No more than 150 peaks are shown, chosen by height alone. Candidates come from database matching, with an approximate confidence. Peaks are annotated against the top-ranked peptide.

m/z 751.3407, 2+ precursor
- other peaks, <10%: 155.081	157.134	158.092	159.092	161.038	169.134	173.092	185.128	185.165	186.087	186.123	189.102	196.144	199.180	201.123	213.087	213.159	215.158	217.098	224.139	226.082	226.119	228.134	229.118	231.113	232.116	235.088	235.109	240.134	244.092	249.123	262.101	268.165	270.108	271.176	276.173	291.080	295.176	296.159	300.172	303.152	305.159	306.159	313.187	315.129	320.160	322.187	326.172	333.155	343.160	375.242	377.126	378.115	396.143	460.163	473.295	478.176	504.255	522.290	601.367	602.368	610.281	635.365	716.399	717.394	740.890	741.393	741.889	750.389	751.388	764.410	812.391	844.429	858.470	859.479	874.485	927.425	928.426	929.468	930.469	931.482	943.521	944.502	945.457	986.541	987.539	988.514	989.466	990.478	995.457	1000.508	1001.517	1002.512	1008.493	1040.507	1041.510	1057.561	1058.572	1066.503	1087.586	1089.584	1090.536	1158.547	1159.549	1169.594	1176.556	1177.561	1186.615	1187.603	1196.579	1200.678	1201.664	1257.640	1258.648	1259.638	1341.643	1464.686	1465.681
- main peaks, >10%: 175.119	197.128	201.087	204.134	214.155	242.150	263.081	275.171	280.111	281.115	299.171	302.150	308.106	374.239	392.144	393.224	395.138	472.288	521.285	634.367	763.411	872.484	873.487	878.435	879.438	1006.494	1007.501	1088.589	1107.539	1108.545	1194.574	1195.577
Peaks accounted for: 175.119 y1 +R, 322.187 y2 +F, 393.224 y3 +A, 521.285 y4 +Q, 634.367 y5 +I, 763.411 y6 +E, 878.435 y7 +D, 1006.494 y8 +Q, 1107.539 y9 +T, 1194.574 y10 +S, 1341.643 y11 +F, 308.106 b2 +C[+57.0215]F, 395.138 b3 +S, 158.092 y1-NH3, 305.159 y2-NH3, 504.255 y4-NH3, 989.466 y8-NH3, 1176.556 y10-H2O, 377.126 b3-H2O, 478.176 b4-H2O, 280.111 a2, 217.098 int. FS-H2O, 235.109 int. FS, 244.092 int. QD, 281.115 a2 isotope, 396.143 b3 isotope, 522.290 y4 isotope, 635.365 y5 isotope, 764.410 y6 isotope, 879.438 y7 isotope, 990.478 y8-NH3 isotope, 1007.501 y8 isotope, 1108.545 y9 isotope, 1195.577 y10 isotope, 1196.579 y10 2nd isotope
Interpretation: C[+57.0215]FSTQDEIQAFR (0.99)
Theoretical neutral mass: 1500.6667 Da | Matched intensity: 43% | Backbone bonds with an ion: 11 of 11
Probably co-isolated: QIAENAGVDGAVVAGK, 2+, precursor 749.90. Ions: 204.134 y2, 242.150 b2, 275.171 y3, 313.187 b3, 374.239 y4, 601.367 y7, 872.484 y10, 943.521 y11, 1057.561 y12, 1257.640 y14

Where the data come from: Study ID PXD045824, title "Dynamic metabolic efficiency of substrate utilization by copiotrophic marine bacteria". The study's record names Alteromonas macleodii and Ruegeria pomeroyi DSS-3. Sample details: strain: DSS-3; material: cells; medium: glucose + acetate. The digesting enzyme was trypsin. Instrument for these spectra: Orbitrap Fusion.